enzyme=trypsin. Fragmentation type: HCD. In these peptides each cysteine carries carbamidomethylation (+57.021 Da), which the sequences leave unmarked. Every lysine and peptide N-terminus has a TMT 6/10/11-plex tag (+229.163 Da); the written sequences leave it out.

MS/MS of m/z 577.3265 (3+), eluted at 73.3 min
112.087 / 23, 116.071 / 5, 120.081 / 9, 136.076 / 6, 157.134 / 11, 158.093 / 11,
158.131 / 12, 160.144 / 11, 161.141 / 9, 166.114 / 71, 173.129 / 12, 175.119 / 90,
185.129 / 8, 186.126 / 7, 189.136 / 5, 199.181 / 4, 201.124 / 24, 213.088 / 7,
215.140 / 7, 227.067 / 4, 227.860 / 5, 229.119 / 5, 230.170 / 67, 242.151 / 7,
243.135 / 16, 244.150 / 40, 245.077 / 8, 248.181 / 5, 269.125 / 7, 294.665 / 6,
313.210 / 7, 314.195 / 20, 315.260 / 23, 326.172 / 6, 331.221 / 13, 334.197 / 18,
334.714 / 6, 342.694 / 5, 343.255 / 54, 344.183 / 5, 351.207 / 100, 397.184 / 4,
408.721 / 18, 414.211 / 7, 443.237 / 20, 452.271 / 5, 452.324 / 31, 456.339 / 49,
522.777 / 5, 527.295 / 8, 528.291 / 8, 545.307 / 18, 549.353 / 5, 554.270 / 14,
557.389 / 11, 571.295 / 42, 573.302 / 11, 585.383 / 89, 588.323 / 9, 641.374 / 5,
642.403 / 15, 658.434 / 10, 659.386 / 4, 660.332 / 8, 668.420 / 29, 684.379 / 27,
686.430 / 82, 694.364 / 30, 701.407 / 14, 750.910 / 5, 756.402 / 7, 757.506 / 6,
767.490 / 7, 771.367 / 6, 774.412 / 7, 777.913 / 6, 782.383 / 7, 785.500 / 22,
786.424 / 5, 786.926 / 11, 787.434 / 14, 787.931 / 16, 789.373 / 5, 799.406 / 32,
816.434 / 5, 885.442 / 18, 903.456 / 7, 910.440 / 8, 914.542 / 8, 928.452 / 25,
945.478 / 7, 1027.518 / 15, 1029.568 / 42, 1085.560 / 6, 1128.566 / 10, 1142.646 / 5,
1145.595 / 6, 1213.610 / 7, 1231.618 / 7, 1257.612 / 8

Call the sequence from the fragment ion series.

With a charge of 3+, the precursor at m/z 577.3265 amounts to 1728.958 Da as a neutral molecule.

y ladder, starting at 19.018 for water plus a proton, read from the C-terminus:
y1 175.119: +156.101 = R
y2 331.221: +156.102 = R
y4 588.323: +257.102 = perhaps A + W, or C(+57.02) + P, or E + Q (order unknown)
y5 701.407: +113.084 = L/I
y6 816.434: +115.027 = D
y7 945.478: +129.044 = E
y9 1145.595: +200.117 = perhaps L/I + S, or T + V (order unknown)
The whole peptide (MH+) lies 584.37 above the last y ion, matching an unresolved gap

Take a proton (1.007) as the start and read the b series from the N-terminus:
b1 343.255: +342.248 = L/I with the terminal +229.16
b2 456.339: +113.084 = L/I
b3 585.383: +129.044 = E
b4 686.430: +101.047 = T
b5 785.500: +99.070 = V
b6 914.542: +129.042 = E
b7 1029.568: +115.026 = D
b8 1142.646: +113.078 = L/I

That gives LLETVEDL[257.102]RR; these steps do not settle the rest. Read L as L or I.

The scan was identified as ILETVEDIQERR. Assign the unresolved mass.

The gap of 257.102 is QE, calculated 257.101.
The peptide's calculated mass is 1728.957 Da.

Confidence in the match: 99%
Marked peaks: y1 175.119; y2 331.221; y2²⁺ 166.114; y4 588.323; y4²⁺ 294.665; y5 701.407; y5²⁺ 351.207; y6 816.434; y6²⁺ 408.721; y7 945.478; y8²⁺ 522.777; y9 1145.595; y9²⁺ 573.302; y11²⁺ 694.364; b1 343.255; b2 456.339; b3 585.383; b4 686.430; b5 785.500; b6 914.542; b7 1029.568; b8 1142.646; y1-NH3 158.093; y2-H2O 313.210; y2-NH3 314.195; y3-NH3 443.237; y4-NH3 571.295; y5-NH3 684.379; y5-NH3²⁺ 342.694; y6-NH3 799.406; y7-NH3 928.452; y8-NH3 1027.518; y9-NH3 1128.566; y10-NH3 1257.612; b4-H2O 668.420; b5-H2O 767.490; a1 315.260; a3 557.389; a4 658.434; a5 757.506; TV-CO internal 173.129; TV internal 201.124; LE-CO internal 215.140; ED-H2O internal 227.067; VE internal 229.119; IQ internal 242.151; LE internal 243.135; ED internal 245.077; LET-H2O internal 326.172; LET internal 344.183; QER internal 414.211; IQER internal 527.295; immonium R-NH3 112.087; tag ion 230.170